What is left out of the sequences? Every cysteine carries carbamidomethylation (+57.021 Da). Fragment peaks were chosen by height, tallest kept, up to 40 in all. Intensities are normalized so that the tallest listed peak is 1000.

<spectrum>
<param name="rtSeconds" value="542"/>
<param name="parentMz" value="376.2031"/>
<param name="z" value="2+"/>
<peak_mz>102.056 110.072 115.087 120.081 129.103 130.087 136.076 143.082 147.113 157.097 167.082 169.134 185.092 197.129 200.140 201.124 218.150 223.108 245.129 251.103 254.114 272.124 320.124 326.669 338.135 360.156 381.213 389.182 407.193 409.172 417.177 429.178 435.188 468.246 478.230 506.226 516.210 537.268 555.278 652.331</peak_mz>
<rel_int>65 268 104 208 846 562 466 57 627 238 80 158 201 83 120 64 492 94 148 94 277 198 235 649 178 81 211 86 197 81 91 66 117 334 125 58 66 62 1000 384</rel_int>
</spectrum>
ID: VPSSYAK
ID confidence: 0.99
Modified residues: none; Theoretical neutral mass: 750.3912 Da; Error: +0.6 ppm; Measured neutral mass: 750.392 Da; Stretches of unproven order: none
Annotated peaks: 129.103 [y1-H2O+]; 130.087 [y1-NH3+]; 136.076 [Y immonium]; 147.113 [y1+]; 157.097 [PS-CO internal]; 167.082 [PS-H2O internal]; 169.134 [a2+]; 185.092 [PS internal]; 197.129 [b2+]; 200.140 [y2-H2O+]; 201.124 [y2-NH3+]; 218.150 [y2+]; 223.108 [SY-CO internal]; 251.103 [SY internal]; 254.114 [PSS-H2O internal]; 272.124 [PSS internal]; 320.124 [SSY-H2O internal]; 326.669 [y6++]; 338.135 [SSY internal]; 381.213 [y3+]; 409.172 [SSYA internal]; 435.188 [PSSY internal]; 468.246 [y4+]; 506.226 [PSSYA internal]; 537.268 [y5-H2O+]; 555.278 [y5+]; 652.331 [y6+]

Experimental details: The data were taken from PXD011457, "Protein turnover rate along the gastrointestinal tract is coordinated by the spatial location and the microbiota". Taxon: Mus musculus. Proteins were subjected to digestion with trypsin. The peptide ions were fragmented by HCD.